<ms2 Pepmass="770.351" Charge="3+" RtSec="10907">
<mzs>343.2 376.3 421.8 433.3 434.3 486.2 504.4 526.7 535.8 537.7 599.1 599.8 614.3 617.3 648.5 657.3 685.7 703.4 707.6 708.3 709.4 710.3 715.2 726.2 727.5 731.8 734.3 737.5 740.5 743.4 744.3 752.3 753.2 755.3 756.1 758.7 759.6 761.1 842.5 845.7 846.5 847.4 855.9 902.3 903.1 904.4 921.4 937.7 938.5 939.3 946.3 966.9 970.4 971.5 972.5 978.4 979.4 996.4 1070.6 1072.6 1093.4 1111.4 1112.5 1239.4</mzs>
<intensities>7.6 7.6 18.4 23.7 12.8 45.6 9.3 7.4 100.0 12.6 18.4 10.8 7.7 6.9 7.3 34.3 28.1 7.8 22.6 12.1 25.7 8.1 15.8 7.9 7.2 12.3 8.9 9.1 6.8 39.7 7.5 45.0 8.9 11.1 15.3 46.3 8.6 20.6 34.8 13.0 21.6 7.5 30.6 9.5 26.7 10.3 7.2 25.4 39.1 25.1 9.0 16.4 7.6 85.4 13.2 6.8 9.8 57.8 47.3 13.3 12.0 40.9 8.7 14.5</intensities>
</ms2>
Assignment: (tmt)-ALAEEVEVQDGPNEDGNM(ox)F, confident
Chemical formula: C94[13C]4H150N23[15N]O38S
Calculated monoisotopic mass: 2308.0368 Da
Matched intensity: 54%
Bonds covered: 11 of 18
Protein: Cytochrome c-1 (Cyc1, D3ZFQ8)
Species: Rattus norvegicus
Measured neutral mass: 2308.031 Da
Peptide ends: one end was not made by the enzyme
Order taken from the database: A1-E4, N13-E14, D15-M18
Matched peaks:
mz,ion
486.2,b7^2
535.8,b8^2
599.1,y5
599.8,b9^2
614.3,b4
648.5,b10-H2O^2
657.3,b10^2
685.7,b11^2
734.3,b12^2
743.4,b5
744.3,b5 iso1
842.5,b6
855.9,b14^2
921.4,y8-H2O
939.3,y8
971.5,b7
972.5,b7 iso1
978.4,y9-H2O
996.4,y9
1070.6,b8
1072.6,b18^2
1093.4,y10-H2O
1111.4,y10
1112.5,y10 iso1
1239.4,y11

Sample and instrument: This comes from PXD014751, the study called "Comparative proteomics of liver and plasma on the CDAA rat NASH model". Organism: Rattus norvegicus. Protein cleavage by trypsin. Note that the data were acquired on Orbitrap Fusion Lumos with CID fragmentation. Fragments were measured at unit resolution, so match them within 0.5 m/z.